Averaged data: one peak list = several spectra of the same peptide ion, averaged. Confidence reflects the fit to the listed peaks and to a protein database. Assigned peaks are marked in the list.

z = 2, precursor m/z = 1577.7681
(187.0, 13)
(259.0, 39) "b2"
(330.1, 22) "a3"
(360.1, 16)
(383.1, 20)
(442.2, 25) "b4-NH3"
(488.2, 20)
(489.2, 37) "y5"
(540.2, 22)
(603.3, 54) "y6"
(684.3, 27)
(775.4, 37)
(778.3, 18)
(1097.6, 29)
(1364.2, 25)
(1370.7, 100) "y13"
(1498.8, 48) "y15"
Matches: {"EEVTFPGFVDC[Carbamidomethyl]VYLGAPSELILDNGLGDK": "60%", "something else": "40%"}

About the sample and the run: Taxonomy: Zea mays. The spectra were recorded with HCD fragmentation. MS2 resolution: low (0.5 m/z tolerance).